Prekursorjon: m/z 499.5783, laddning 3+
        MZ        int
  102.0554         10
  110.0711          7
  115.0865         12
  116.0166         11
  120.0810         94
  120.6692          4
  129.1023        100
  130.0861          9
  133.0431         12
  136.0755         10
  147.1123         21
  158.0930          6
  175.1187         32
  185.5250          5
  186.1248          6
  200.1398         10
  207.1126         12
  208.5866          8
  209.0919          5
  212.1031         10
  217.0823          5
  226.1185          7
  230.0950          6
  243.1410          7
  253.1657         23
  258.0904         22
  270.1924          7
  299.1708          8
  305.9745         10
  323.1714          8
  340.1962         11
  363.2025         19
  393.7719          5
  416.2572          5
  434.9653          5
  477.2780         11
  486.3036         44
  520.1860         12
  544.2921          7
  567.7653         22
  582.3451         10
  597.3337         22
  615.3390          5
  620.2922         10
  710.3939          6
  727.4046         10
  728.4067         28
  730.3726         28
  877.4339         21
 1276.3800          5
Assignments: immonium E at 102.0554, immonium F at 120.0810, y1-H2O at 129.1023, y1-NH3 at 130.0861, immonium C(cam) at 133.0431, y1 at 147.1123, y5-H2O++ at 299.1708, int(PNK) at 340.1962, b3 at 363.2025, y4 at 486.3036, int(PC(+57.02)FD) at 520.1860, y9++ at 567.7653, y5-H2O at 597.3337, y5 at 615.3390, b5 at 620.2922, y6 at 730.3726, y7 at 877.4339
Best hit: KSFPC(+57.02)FDEPNKK (confidence 0.99)
Modified residues: carbamidomethylation on C5 | Molecular formula: C67H101N17O20S | Calculated monoisotopic mass: 1495.7129 Da | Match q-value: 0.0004 | Protein: Glutamyl aminopeptidase (ENPEP, Q07075) | Neutral mass: 1495.713 Da | Residues whose order the peaks leave open: K1-F3, P4-C5, P9-K11

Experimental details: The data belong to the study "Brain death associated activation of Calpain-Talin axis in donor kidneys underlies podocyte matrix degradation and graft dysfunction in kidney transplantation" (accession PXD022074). The sample was obtained from Homo sapiens. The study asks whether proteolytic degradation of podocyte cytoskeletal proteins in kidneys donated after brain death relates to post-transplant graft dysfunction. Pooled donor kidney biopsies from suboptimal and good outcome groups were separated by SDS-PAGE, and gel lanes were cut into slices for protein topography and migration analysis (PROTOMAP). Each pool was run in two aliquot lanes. Proteolytic enzyme: trypsin. Acquired on Q Exactive HF.